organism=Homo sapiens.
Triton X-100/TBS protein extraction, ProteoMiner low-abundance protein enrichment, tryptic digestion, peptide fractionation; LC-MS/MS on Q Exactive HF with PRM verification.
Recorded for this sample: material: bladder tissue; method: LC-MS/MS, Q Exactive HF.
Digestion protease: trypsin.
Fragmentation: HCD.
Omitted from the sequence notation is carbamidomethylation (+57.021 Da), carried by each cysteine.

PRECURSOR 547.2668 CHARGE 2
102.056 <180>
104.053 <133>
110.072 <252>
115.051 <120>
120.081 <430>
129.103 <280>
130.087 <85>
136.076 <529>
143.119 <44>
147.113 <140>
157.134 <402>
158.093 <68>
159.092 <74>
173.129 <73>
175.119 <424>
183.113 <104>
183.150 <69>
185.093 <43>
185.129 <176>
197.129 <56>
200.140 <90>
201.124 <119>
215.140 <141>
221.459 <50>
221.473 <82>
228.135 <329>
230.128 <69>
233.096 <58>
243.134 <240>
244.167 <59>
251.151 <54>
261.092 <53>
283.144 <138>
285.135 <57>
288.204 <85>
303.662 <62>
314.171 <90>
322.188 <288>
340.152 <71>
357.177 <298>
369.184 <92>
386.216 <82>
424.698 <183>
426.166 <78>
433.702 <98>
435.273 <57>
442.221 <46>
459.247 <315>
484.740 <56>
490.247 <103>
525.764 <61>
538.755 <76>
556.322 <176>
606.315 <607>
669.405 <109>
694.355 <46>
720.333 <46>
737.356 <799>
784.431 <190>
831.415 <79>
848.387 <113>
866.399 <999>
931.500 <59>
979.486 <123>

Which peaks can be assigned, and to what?
175.12 -> y1+, 322.19 -> y2+, 459.25 -> y3+, 606.32 -> y4+, 303.66 -> y4++, 737.36 -> y5+, 369.18 -> y5++, 866.40 -> y6+, 433.70 -> y6++, 979.49 -> y7+, 490.25 -> y7++, 115.05 -> b1+, 228.14 -> b2+, 357.18 -> b3+, 158.09 -> y1-NH3+, 442.22 -> y3-NH3+, 720.33 -> y5-NH3+, 848.39 -> y6-H2O+, 424.70 -> y6-H2O++, 200.14 -> a2+, 538.76 -> prec-NH3++, 215.14 -> internal-IE-CO, 233.10 -> internal-EM-CO, 243.13 -> internal-IE, 261.09 -> internal-EM, 285.14 -> internal-FH, 102.06 -> imm. E, 104.05 -> imm. M, 110.07 -> imm. H, 120.08 -> imm. F

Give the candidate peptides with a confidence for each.
1. [Carbamyl]-AIEMFHFR [99%]

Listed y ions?
y1, y2, y3, y4, y5, y6 and y7.

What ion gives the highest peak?
m/z 866.399: y6+, the last 6 residues (EMFHFR), charge 1+.

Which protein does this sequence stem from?
Acyl-coenzyme A thioesterase 11 (ACOT11, Q8WXI4), residues 266 to 273.